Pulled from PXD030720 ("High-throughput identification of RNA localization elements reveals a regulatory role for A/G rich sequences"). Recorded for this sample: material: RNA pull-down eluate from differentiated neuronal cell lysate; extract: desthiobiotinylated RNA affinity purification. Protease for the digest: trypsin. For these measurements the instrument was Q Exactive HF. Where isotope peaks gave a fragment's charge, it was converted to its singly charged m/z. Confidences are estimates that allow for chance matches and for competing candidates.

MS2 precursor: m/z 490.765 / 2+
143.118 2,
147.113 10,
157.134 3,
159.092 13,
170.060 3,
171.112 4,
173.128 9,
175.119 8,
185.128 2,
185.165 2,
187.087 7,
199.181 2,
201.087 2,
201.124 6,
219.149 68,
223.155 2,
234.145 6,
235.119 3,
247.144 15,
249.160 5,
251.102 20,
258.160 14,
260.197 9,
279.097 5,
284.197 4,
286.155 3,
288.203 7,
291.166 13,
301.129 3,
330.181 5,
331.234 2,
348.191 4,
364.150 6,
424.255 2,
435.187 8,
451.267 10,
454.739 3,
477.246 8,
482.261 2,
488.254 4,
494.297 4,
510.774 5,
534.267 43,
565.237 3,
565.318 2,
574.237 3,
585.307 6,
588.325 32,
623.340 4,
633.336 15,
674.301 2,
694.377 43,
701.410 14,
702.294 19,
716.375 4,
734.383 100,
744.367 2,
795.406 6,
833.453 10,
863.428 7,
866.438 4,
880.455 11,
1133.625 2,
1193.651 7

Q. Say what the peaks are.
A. 147.113 y1 +K, 234.145 y2 +S, 291.166 y3 +G, 477.246 y4 +W, 534.267 y5 +G, 633.336 y6 +V, 734.383 y7 +T, 833.453 y8 +V, 247.144 b2 +FV, 348.191 b3 +T, 716.375 y7-H2O, 330.181 b3-H2O, 219.149 a2, 173.128 int(VT-CO), 201.124 int(VT), 301.129 int(GWG), 159.092 immonium W

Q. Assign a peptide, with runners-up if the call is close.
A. FVTVGWGSK
Estimated confidence: almost certain, 99%

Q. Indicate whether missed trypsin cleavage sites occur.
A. No site was missed.

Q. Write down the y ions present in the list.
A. y1, y2, y3, y4, y5, y6, y7 and y8.

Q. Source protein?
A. Elongator complex protein 1 (Elp1, Q7TT37), residues 158 to 166.